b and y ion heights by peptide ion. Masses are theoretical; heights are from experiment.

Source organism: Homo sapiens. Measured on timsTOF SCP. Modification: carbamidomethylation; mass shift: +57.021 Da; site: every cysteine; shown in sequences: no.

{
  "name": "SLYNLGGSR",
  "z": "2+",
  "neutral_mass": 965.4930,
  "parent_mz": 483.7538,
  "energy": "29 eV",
  "mzs": [201.12, 319.17, 364.19, 376.19, 478.23, 489.28, 603.32, 766.38],
  "intensities": [318, 297, 415, 353, 471, 533, 932, 999],
  "annotation": ["b2", "y3", "b3", "y4", "b4", "y5", "y6", "y7"]
}

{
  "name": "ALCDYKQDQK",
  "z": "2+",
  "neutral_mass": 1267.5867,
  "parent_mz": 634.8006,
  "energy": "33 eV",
  "mzs": [275.17, 390.20, 518.26, 646.35, 924.44, 994.43, 1084.47],
  "intensities": [999, 854, 718, 446, 582, 485, 553],
  "annotation": ["y2", "y3", "y4", "y5", "y7", "b8", "y8"]
}

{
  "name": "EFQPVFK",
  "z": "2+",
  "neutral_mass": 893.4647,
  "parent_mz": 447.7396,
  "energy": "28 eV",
  "mzs": [294.18, 393.25, 490.30, 601.30, 618.36],
  "intensities": [700, 655, 999, 578, 584],
  "annotation": ["y2", "y3", "y4", "b5", "y5"]
}

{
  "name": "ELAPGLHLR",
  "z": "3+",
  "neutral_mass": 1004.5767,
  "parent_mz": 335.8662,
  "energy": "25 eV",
  "mzs": [288.20, 298.19, 346.71, 416.24, 425.26, 538.35, 595.37, 692.42, 763.46],
  "intensities": [637, 362, 601, 292, 583, 287, 999, 367, 186],
  "annotation": ["y2", "y5^2", "y6^2", "b8^2", "y3", "y4", "y5", "y6", "y7"]
}

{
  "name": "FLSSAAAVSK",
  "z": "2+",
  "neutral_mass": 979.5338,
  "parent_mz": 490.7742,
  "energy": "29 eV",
  "mzs": [234.14, 333.21, 348.19, 404.25, 475.29, 506.26, 546.32, 633.36, 720.39, 747.40, 833.47, 834.44],
  "intensities": [739, 557, 511, 648, 747, 755, 503, 420, 999, 671, 496, 92],
  "annotation": ["y2", "y3", "b3", "y4", "y5", "b5", "y6", "y7", "y8", "b8", "y9", "b9"]
}

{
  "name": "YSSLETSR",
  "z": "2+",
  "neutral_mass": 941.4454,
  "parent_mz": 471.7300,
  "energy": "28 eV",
  "mzs": [338.13, 363.20, 492.24, 605.33, 692.36, 779.39],
  "intensities": [426, 999, 646, 402, 670, 914],
  "annotation": ["b3", "y3", "y4", "y5", "y6", "y7"]
}

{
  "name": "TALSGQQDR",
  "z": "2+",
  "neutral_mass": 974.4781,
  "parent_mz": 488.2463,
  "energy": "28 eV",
  "mzs": [290.15, 418.20, 603.28, 686.35, 690.32, 803.40, 874.44],
  "intensities": [221, 214, 212, 101, 999, 212, 212],
  "annotation": ["y2", "y3", "y5", "b7", "y6", "y7", "y8"]
}

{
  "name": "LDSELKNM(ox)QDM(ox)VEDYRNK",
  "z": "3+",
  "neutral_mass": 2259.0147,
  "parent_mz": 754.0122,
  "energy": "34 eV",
  "mzs": [229.12, 445.19, 580.32, 595.77, 695.35, 718.82, 824.39, 851.88, 923.46, 972.94, 1016.46],
  "intensities": [472, 890, 227, 999, 445, 463, 527, 608, 726, 654, 981],
  "annotation": ["b2", "b4", "y4", "b10^2", "y5", "b12^2", "y6", "y13^2", "y7", "y15^2", "y16^2"]
}

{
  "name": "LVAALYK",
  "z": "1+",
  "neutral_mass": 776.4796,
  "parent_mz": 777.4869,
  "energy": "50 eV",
  "mzs": [213.16, 284.20, 310.18, 355.23, 423.26, 468.32, 494.30, 565.33, 631.38, 664.40],
  "intensities": [767, 880, 999, 648, 708, 780, 126, 430, 522, 609],
  "annotation": ["b2", "b3", "y2", "b4", "y3", "b5", "y4", "y5", "b6", "y6"]
}

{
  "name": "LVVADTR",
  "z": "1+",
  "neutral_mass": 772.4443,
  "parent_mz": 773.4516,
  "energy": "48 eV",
  "mzs": [213.16, 276.17, 312.23, 391.19, 462.23, 599.34, 660.37],
  "intensities": [999, 517, 686, 482, 707, 360, 476],
  "annotation": ["b2", "y2", "b3", "y3", "y4", "b6", "y6"]
}

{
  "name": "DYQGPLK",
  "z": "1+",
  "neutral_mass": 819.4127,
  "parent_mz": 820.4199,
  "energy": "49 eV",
  "mzs": [279.10, 357.25, 407.16, 414.27, 464.18, 542.33, 705.39],
  "intensities": [781, 811, 643, 999, 682, 297, 910],
  "annotation": ["b2", "y3", "b3", "y4", "b4", "y5", "y6"]
}

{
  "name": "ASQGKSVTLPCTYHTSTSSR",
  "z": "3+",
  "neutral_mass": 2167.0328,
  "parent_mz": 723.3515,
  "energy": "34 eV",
  "mzs": [269.14, 287.14, 344.16, 380.20, 388.19, 450.23, 469.72, 472.25, 485.27, 520.24, 537.26, 559.28, 600.26, 638.31, 648.79, 658.35, 705.33, 755.85, 759.40, 765.87, 775.37, 805.39, 848.90, 872.48, 912.95, 938.43, 941.46, 1005.49, 1230.61, 1296.56],
  "intensities": [577, 340, 599, 456, 587, 252, 741, 368, 555, 428, 137, 390, 686, 500, 746, 346, 801, 285, 423, 406, 856, 346, 999, 296, 467, 538, 527, 620, 351, 121],
  "annotation": ["y5^2", "b3", "b4", "b8^2", "y7^2", "y4", "y8^2", "b5", "b10^2", "y9^2", "y5", "b6", "y10^2", "y6", "y11^2", "b7", "y12^2", "y13^2", "b8", "b14^2", "y7", "y14^2", "y15^2", "b9", "y16^2", "y8", "y17^2", "y18^2", "b12", "y11"]
}